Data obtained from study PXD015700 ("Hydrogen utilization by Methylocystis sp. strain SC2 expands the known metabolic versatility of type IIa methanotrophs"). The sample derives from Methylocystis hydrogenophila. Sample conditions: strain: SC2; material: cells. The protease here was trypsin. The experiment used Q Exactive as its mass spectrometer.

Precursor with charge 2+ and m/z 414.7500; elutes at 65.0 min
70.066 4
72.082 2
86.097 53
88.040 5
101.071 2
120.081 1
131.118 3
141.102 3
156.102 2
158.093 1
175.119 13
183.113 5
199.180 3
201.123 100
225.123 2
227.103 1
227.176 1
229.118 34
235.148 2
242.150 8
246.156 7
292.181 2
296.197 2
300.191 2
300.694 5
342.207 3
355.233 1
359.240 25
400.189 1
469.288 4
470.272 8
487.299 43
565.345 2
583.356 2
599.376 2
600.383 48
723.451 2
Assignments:
m/z 86.097: immonium L/I
m/z 88.040: a1
m/z 101.071: immonium Q
m/z 158.093: y1-NH3
m/z 175.119: y1
m/z 199.180: internal LL-CO
m/z 201.123: a2
m/z 227.176: internal LL
m/z 229.118: b2
m/z 242.150: internal LQ
m/z 246.156: y2
m/z 292.181: y5-NH3 2+
m/z 300.694: y5 2+
m/z 355.233: internal LLQ
m/z 359.240: y3
m/z 469.288: y4-H2O
m/z 470.272: y4-NH3
m/z 487.299: y4
m/z 600.383: y5
Ranking:
* DLLQLAR (prob. 99%)
Mods: none | Elemental formula: C36H65N11O11 | Calculated mass: 827.4865 Da | Intensity explained: 90% | Cleavages seen: 5 of 6 | Precursor neutral mass: 827.485 Da